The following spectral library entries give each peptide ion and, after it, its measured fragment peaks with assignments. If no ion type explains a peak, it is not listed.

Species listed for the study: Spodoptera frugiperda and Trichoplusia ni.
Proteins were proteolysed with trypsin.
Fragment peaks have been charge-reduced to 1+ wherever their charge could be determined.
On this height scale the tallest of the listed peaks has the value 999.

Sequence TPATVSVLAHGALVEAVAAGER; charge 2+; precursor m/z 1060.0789
110.072, 110 H immonium
169.097, 82 internal PA
171.113, 101 a2
175.119, 187 y1
199.107, 72 b2
252.135, 274 b3-18
270.145, 224 b3
353.181, 229 b4-18
369.215, 108 internal PATV
371.191, 174 b4
452.251, 200 b5-18
470.261, 91 b5
503.256, 126 y5
539.284, 194 b6-18
557.295, 90 b6
638.351, 118 b7-18
673.363, 168 y7
802.402, 120 y8
901.470, 119 y9
977.544, 78 b10
1014.560, 135 y10
1085.594, 160 y11
1142.615, 837 y12
1279.674, 999 y13
1350.710, 731 y14
1463.795, 631 y15
1562.860, 140 y16
1649.892, 360 y17
1748.970, 128 y18
1850.014, 73 y19
2119.149, 575 precursor
Posterior probability: 99%

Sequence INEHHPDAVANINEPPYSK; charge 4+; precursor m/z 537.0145
110.072, 307 H immonium
129.102, 381 y1-18
130.086, 354 y1-17
136.076, 121 Y immonium
147.113, 584 y1
228.134, 106 b2
234.146, 159 y2
239.114, 94 internal EH-28
249.099, 999 internal EH-18
267.109, 707 internal EH
348.156, 156 internal PYS
494.261, 292 y4
591.314, 622 y5
631.294, 155 b5
843.375, 226 b7
914.411, 579 b8
985.485, 276 a9
1013.481, 452 b9
1084.516, 362 b10
1198.561, 355 b11
Posterior probability: 99%

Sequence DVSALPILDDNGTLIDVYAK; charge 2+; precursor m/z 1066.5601
129.102, 77 y1-18
136.076, 69 Y immonium
147.113, 122 y1
159.076, 102 internal SA
183.149, 351 internal LP-28
187.108, 317 a2
201.123, 104 y2-17
211.144, 241 internal LP
215.102, 477 b2
218.150, 123 y2
229.118, 65 internal LD
272.160, 61 internal SAL
284.124, 621 b3-18
302.134, 200 b3
324.228, 92 internal LPI
355.161, 999 b4-18
373.172, 340 b4
381.213, 209 y3
439.254, 182 internal PILD
458.261, 75 a5
480.281, 136 y4
486.258, 103 b5
554.283, 85 internal PILDD
595.308, 177 y5
708.397, 94 y6
821.479, 89 y7
979.545, 73 y9
1093.585, 110 y10
1208.617, 99 y11
1323.641, 158 y12
1436.723, 162 y13
1646.858, 430 y15
Posterior probability: 99%